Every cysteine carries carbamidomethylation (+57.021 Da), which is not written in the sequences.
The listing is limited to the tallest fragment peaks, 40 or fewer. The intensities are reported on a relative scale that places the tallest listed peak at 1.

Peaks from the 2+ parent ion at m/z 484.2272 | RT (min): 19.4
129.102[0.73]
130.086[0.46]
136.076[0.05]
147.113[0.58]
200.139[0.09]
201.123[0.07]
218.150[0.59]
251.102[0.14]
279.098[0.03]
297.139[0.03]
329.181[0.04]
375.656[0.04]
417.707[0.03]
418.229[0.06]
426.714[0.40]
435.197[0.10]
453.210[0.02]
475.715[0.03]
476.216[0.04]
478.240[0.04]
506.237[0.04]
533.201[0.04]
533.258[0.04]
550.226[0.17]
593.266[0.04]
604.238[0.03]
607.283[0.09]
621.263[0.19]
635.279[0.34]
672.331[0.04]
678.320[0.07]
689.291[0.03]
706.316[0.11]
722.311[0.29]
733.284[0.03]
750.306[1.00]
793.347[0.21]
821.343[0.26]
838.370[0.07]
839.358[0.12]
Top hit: DYRDAEAK (confident)
Calculated monoisotopic mass: 966.4407 Da; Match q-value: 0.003; Protein match: Ataxin-2-like protein (LOC113495904, A0A7E5VQT9); Location: 214-221; Neutral mass: 966.440 Da; Residues whose order the peaks leave open: none
Marked peaks: 147.113 is y1, 218.150 is y2, 418.229 is y4, 533.258 is y5, 426.714 is y7^2, 279.098 is b2, 435.197 is b3, 550.226 is b4, 621.263 is b5, 750.306 is b6, 375.656 is b6^2, 821.343 is b7, 129.102 is y1-H2O, 130.086 is y1-NH3, 200.139 is y2-H2O, 201.123 is y2-NH3, 329.181 is y3-H2O, 672.331 is y6-NH3, 417.707 is y7-H2O^2, 533.201 is b4-NH3, 604.238 is b5-NH3, 733.284 is b6-NH3, 251.102 is a2, 593.266 is a5, 722.311 is a6, 793.347 is a7, 475.715 is parent-NH3^2, 506.237 is YRDA internal, 136.076 is imm Y

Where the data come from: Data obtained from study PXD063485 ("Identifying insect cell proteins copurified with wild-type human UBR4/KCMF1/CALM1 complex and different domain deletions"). Species: Trichoplusia ni. Sample conditions: strain: High Five cells; material: purified recombinant human UBR4/KCMF1/CALM1 complex with copurified insect proteins; extract: HisTrap affinity and size-exclusion purification. Protein cleavage by trypsin. Instrument: Orbitrap Exploris 480, HCD.